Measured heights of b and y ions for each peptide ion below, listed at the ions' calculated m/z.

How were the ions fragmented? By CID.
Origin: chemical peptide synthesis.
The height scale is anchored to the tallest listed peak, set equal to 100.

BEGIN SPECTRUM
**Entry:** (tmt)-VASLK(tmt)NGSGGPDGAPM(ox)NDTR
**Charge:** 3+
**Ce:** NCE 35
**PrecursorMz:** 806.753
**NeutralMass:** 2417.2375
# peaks
    276.167 (27%) [y2]
    608.377 (9%) [b8++]
    665.398 (14%) [b10++]
    749.325 (9%) [y6]
    771.438 (100%) [b12++]
    835.467 (27%) [b14++]
    877.383 (32%) [y8]
    1045.510 (9%) [y19++]
    1072.046 (50%) [b18++]
END SPECTRUM

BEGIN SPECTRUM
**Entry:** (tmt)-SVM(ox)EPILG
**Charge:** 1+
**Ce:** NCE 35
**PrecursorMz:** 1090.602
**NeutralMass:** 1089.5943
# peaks
    317.202 (3%) [b1]
    399.260 (2%) [y4]
    416.271 (17%) [b2]
    563.306 (10%) [b3]
    675.338 (1%) [y6]
    692.349 (71%) [b4]
    789.401 (6%) [b5]
    902.485 (49%) [b6]
    1015.570 (100%) [b7]
END SPECTRUM

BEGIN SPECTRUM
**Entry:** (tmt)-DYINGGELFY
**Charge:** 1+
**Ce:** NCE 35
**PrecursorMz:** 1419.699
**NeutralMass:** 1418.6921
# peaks
    621.345 (6%) [b3]
    735.387 (13%) [b4]
    792.409 (8%) [b5]
    849.430 (14%) [b6]
    978.473 (72%) [b7]
    1091.557 (77%) [b8]
    1238.625 (100%) [b9]
END SPECTRUM

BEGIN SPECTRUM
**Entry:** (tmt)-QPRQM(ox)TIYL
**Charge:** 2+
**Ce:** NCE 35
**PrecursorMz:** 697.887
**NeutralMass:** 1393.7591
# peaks
    358.229 (50%) [b1]
    550.808 (100%) [b7++]
    632.339 (100%) [b8++]
    1037.545 (50%) [y8]
END SPECTRUM

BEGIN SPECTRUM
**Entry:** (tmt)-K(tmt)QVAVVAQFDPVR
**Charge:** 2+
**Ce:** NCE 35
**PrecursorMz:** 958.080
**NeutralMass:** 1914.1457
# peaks
    371.240 (62%) [y3]
    486.267 (2%) [y4]
    515.788 (1%) [y9++]
    542.368 (4%) [b6++]
    577.887 (4%) [b7++]
    587.428 (14%) [b1]
    600.840 (1%) [y11++]
    633.336 (2%) [y5]
    641.916 (7%) [b8++]
    715.487 (15%) [b2]
    761.394 (5%) [y6]
    772.964 (19%) [b10++]
    814.555 (12%) [b3]
    821.490 (3%) [b11++]
    832.431 (10%) [y7]
    871.024 (6%) [b12++]
    885.592 (19%) [b4]
    931.500 (8%) [y8]
    984.661 (18%) [b5]
    1030.568 (8%) [y9]
    1083.729 (20%) [b6]
    1101.605 (13%) [y10]
    1154.766 (9%) [b7]
    1200.674 (8%) [y11]
    1282.825 (7%) [b8]
    1328.732 (15%) [y12]
    1429.893 (6%) [b9]
    1544.920 (100%) [b10]
    1741.041 (4%) [b12]
END SPECTRUM

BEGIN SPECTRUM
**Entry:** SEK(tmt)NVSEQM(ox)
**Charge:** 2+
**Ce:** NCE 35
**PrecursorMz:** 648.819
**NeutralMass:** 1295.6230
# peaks
    217.082 (3%) [b2]
    294.112 (23%) [y2]
    394.229 (2%) [b5++]
    423.154 (5%) [y3]
    502.267 (9%) [b7++]
    510.186 (38%) [y4]
    540.781 (12%) [y7++]
    566.296 (80%) [b8++]
    574.340 (23%) [b3]
    605.303 (3%) [y8++]
    609.255 (14%) [y5]
    688.383 (14%) [b4]
    723.298 (12%) [y6]
    787.451 (100%) [b5]
    874.483 (46%) [b6]
    1003.526 (80%) [b7]
    1131.584 (32%) [b8]
END SPECTRUM

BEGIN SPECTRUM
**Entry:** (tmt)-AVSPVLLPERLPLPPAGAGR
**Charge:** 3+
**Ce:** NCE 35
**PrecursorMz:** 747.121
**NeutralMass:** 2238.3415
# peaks
    264.648 (1%) [y6++]
    301.207 (21%) [b1]
    313.174 (5%) [y7++]
    360.199 (2%) [y4]
    400.276 (24%) [b2]
    431.236 (2%) [y5]
    487.308 (29%) [b3]
    528.289 (9%) [y6]
    552.835 (38%) [y11++]
    617.357 (3%) [y12++]
    625.342 (42%) [y7]
    646.400 (75%) [b10++]
    665.883 (29%) [y13++]
    683.429 (50%) [b5]
    702.942 (29%) [b11++]
    722.425 (14%) [y14++]
    751.469 (11%) [b12++]
    778.967 (9%) [y15++]
    796.513 (64%) [b6]
    808.011 (93%) [b13++]
    828.501 (5%) [y16++]
    835.478 (100%) [y9]
    856.537 (3%) [b14++]
    877.028 (68%) [y17++]
    905.064 (6%) [b15++]
    909.597 (71%) [b7]
    920.544 (79%) [y18++]
    940.582 (13%) [b16++]
    948.562 (40%) [y10]
    969.093 (14%) [b17++]
    970.078 (81%) [y19++]
    1004.611 (17%) [b18++]
    1006.650 (13%) [b8]
    1033.122 (40%) [b19++]
    1104.664 (4%) [y11]
    1135.692 (14%) [b9]
    1330.759 (3%) [y13]
    1615.014 (2%) [b13]
END SPECTRUM

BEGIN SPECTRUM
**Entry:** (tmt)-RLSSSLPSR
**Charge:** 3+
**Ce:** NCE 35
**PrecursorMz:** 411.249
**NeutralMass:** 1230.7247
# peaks
    131.579 (3%) [y2++]
    175.119 (45%) [y1]
    180.106 (10%) [y3++]
    193.639 (12%) [b1++]
    236.648 (7%) [y4++]
    250.181 (4%) [b2++]
    262.151 (12%) [y2]
    293.697 (7%) [b3++]
    323.680 (23%) [y6++]
    337.213 (12%) [b4++]
    359.204 (98%) [y3]
    367.196 (12%) [y7++]
    380.729 (57%) [b5++]
    386.271 (11%) [b1]
    423.738 (44%) [y8++]
    437.271 (66%) [b6++]
    472.288 (23%) [y4]
    485.798 (13%) [b7++]
    499.355 (4%) [b2]
    529.314 (100%) [b8++]
    559.320 (26%) [y5]
    586.387 (4%) [b3]
    646.352 (11%) [y6]
    673.419 (1%) [b4]
    733.384 (7%) [y7]
    760.451 (5%) [b5]
    846.468 (5%) [y8]
    873.536 (9%) [b6]
END SPECTRUM

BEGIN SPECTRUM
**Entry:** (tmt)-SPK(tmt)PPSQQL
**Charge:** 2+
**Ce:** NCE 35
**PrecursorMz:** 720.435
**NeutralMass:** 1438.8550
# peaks
    317.202 (19%) [b1]
    434.786 (3%) [b4++]
    526.829 (12%) [b6++]
    562.337 (7%) [y8++]
    572.304 (4%) [y5]
    590.858 (53%) [b7++]
    654.887 (84%) [b8++]
    669.357 (100%) [y6]
    771.513 (61%) [b3]
    868.566 (2%) [b4]
    1026.615 (2%) [y7]
    1052.651 (4%) [b6]
    1123.667 (43%) [y8]
    1180.709 (4%) [b7]
END SPECTRUM

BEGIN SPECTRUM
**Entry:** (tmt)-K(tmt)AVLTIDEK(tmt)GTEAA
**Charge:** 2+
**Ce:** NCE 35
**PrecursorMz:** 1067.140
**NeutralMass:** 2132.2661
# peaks
    448.204 (1%) [y5]
    581.811 (1%) [y9++]
    587.428 (21%) [b1]
    600.392 (6%) [b7++]
    632.335 (1%) [y10++]
    658.465 (20%) [b2]
    664.913 (2%) [b8++]
    738.411 (2%) [y12++]
    757.534 (23%) [b3]
    773.930 (11%) [y13++]
    805.462 (16%) [y6]
    843.542 (27%) [b9++]
    870.618 (20%) [b4]
    872.053 (14%) [b10++]
    922.577 (19%) [b11++]
    934.504 (69%) [y7]
    971.665 (26%) [b5]
    987.098 (100%) [b12++]
    1022.617 (78%) [b13++]
    1049.531 (98%) [y8]
    1084.749 (7%) [b6]
    1162.615 (6%) [y9]
    1199.776 (70%) [b7]
    1263.663 (15%) [y10]
    1328.819 (11%) [b8]
    1376.747 (15%) [y11]
    1475.815 (10%) [y12]
    1546.853 (13%) [y13]
END SPECTRUM

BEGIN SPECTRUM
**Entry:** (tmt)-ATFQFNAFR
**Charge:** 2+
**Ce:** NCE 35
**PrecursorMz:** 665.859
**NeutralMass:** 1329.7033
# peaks
    301.207 (30%) [b1]
    322.187 (5%) [y2]
    393.224 (8%) [y3]
    402.255 (20%) [b2]
    465.235 (1%) [y7++]
    507.267 (13%) [y4]
    549.323 (39%) [b3]
    654.336 (21%) [y5]
    677.382 (87%) [b4]
    782.394 (26%) [y6]
    824.450 (45%) [b5]
    929.463 (50%) [y7]
    938.493 (65%) [b6]
    1009.530 (87%) [b7]
    1030.510 (100%) [y8]
    1156.599 (53%) [b8]
END SPECTRUM

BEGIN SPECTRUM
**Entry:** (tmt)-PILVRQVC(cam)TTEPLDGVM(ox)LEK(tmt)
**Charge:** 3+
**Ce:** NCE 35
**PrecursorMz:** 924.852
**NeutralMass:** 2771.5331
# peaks
    376.276 (25%) [y1]
    440.307 (5%) [b2]
    505.318 (11%) [y2]
    553.391 (9%) [b3]
    598.363 (5%) [b8++]
    618.402 (16%) [y3]
    623.849 (11%) [y9++]
    648.887 (5%) [b9++]
    652.460 (7%) [b4]
    688.371 (2%) [y10++]
    699.410 (14%) [b10++]
    763.932 (100%) [b11++]
    765.438 (25%) [y4]
    808.561 (5%) [b5]
    812.458 (14%) [b12++]
    864.506 (7%) [y5]
    869.000 (16%) [b13++]
    869.434 (14%) [y13++]
    926.514 (16%) [b14++]
    955.024 (23%) [b15++]
    982.997 (2%) [y15++]
    1004.559 (32%) [b16++]
    1035.688 (7%) [b7]
    1036.555 (14%) [y7]
    1061.048 (5%) [y16++]
    1078.076 (14%) [b17++]
    1110.582 (2%) [y17++]
    1134.618 (11%) [b18++]
    1149.639 (2%) [y8]
    1167.124 (7%) [y18++]
    1195.718 (7%) [b8]
    1199.140 (7%) [b19++]
    1246.691 (20%) [y9]
    1296.766 (5%) [b9]
    1375.734 (2%) [y10]
    1397.814 (5%) [b10]
    1526.856 (20%) [b11]
END SPECTRUM

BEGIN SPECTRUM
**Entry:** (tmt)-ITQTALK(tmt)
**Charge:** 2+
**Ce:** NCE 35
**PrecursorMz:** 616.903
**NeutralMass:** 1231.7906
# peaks
    331.226 (2%) [y4++]
    343.254 (42%) [b1]
    376.276 (47%) [y1]
    444.302 (22%) [b2]
    445.779 (8%) [y6++]
    489.360 (28%) [y2]
    560.397 (33%) [y3]
    572.361 (27%) [b3]
    661.445 (42%) [y4]
    673.408 (20%) [b4]
    744.445 (29%) [b5]
    789.503 (21%) [y5]
    857.529 (26%) [b6]
    890.551 (100%) [y6]
END SPECTRUM

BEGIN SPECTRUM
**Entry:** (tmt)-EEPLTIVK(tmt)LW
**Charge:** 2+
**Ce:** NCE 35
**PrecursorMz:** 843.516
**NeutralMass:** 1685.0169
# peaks
    359.213 (18%) [b1]
    444.299 (6%) [y5++]
    488.255 (44%) [b2]
    585.308 (5%) [b3]
    599.892 (1%) [y8++]
    664.413 (4%) [y9++]
    675.439 (31%) [y3]
    684.929 (90%) [b8++]
    698.392 (15%) [b4]
    741.471 (100%) [b9++]
    774.508 (24%) [y4]
    799.440 (35%) [b5]
    887.592 (7%) [y5]
    912.524 (14%) [b6]
    988.639 (14%) [y6]
    1011.592 (14%) [b7]
    1101.723 (5%) [y7]
    1198.776 (66%) [y8]
    1327.819 (12%) [y9]
    1368.850 (3%) [b8]
END SPECTRUM